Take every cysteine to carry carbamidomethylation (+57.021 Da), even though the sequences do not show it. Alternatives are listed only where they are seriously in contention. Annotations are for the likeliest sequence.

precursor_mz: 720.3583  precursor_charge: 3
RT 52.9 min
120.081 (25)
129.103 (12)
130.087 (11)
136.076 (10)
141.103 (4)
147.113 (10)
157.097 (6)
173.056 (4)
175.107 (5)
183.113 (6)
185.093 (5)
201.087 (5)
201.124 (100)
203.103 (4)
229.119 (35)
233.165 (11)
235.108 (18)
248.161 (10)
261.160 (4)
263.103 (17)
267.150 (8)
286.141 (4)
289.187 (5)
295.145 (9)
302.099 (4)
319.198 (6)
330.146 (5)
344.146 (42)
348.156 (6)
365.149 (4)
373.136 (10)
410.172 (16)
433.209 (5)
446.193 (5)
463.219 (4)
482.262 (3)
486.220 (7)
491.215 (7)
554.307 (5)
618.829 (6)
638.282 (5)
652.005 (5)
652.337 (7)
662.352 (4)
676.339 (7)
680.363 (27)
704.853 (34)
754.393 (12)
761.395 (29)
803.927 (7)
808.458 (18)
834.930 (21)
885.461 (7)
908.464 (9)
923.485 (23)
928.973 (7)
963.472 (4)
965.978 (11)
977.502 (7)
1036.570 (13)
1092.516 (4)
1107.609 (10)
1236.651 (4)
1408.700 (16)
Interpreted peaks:
y1	147.113
y2	248.161
y3	319.198
y4	482.262
y6	680.363
y7	808.458
y8	923.485
y9	1036.570
y10	1107.609
y10^2+	554.307
y11	1236.651
y11^2+	618.829
y12^2+	676.339
y13	1408.700
y13^2+	704.853
y14^2+	761.395
y15^2+	834.930
y16^2+	908.464
y17^2+	965.978
b2	229.119
b3	344.146
b4	491.215
b5	638.282
y1-H2O	129.103
y1-NH3	130.087
y6-H2O	662.352
a2	201.124
a4	463.219
internal GD	173.056
internal EA	201.087
internal FI-CO	233.165
internal YA	235.108
internal FI	261.160
internal DF	263.103
internal FF-CO	267.150
internal IGD	286.141
internal FF	295.145
internal GDE	302.099
internal GDEA	373.136
internal DFF	410.172
internal FIGD	433.209
imm(F)	120.081
imm(Y)	136.076
Best candidate: DLDFFIGDEAIDKPTYATK (prob. 99%)
PTMs: none
Calculated monoisotopic mass: 2158.0470 Da
Precursor mass error: +2.8 ppm
Explained intensity: 84%
Bonds covered: 16 of 18
Protein match: Actin-related protein 3B (ACTR3B, Q9P1U1)
Residues: 57-75

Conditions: The sample originates from Homo sapiens. The fragments were produced by HCD.